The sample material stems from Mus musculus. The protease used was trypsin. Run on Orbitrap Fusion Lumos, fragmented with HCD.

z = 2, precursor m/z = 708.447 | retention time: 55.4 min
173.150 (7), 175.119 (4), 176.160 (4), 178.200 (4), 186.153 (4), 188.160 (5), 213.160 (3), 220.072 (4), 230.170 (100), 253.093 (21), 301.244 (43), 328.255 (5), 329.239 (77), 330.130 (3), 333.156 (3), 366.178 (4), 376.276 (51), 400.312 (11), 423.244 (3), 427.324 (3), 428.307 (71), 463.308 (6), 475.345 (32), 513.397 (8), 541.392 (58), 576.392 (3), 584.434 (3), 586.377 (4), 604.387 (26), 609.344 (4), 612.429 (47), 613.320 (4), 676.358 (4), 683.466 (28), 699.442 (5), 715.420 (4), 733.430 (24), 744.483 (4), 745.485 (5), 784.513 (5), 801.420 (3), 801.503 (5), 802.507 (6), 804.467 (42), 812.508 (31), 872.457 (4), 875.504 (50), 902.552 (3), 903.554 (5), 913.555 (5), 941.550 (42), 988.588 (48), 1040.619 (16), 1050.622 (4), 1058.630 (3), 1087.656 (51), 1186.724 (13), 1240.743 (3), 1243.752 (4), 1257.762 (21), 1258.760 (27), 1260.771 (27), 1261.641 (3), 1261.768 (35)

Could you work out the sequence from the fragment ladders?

Taking the precursor at m/z 708.447 with its charge of 2+, we get a neutral mass of 1414.879 Da.

y series, read from the C-terminus, starting from water plus a proton (19.018):
y1 376.276: +357.258 = K(+229.16)
y2 475.345: +99.069 = V
y3 604.387: +129.042 = E
y4 733.430: +129.043 = E
y5 804.467: +71.037 = A
y6 875.504: +71.037 = A
y7 988.588: +113.084 = L/I
y8 1087.656: +99.068 = V
Last y ion to whole peptide (MH+): 328.23 = V with the terminal +229.16

b ladder from the N-terminus, baseline proton = 1.007:
b1 329.239: +328.232 = V with the terminal +229.16
b2 428.307: +99.068 = V
b3 541.392: +113.085 = L/I
b4 612.429: +71.037 = A
b5 683.466: +71.037 = A
b6 812.508: +129.042 = E
b7 941.550: +129.042 = E
b8 1040.619: +99.069 = V
Taking water and the last b ion from MH+ leaves 357.26 = K(+229.16)

This spectrum was matched to [TMT6plex]-VVLAAEEVK[TMT6plex], which has a computed mass of 1414.880 Da. Telling L from I takes more than these masses.

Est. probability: 0.99
Labelled peaks: 213.160 is internal VL, 230.170 is cleaved tag, 301.244 is a1, 329.239 is b1, 330.130 is internal AEE, 376.276 is y1, 400.312 is a2, 428.307 is b2, 475.345 is y2, 513.397 is a3, 541.392 is b3, 584.434 is a4, 586.377 is y3-H2O, 604.387 is y3, 612.429 is b4, 683.466 is b5, 699.442 is precursor-H2O++, 715.420 is y4-H2O, 733.430 is y4, 784.513 is a6, 804.467 is y5, 812.508 is b6, 875.504 is y6, 913.555 is a7, 941.550 is b7, 988.588 is y7, 1040.619 is b8, 1087.656 is y8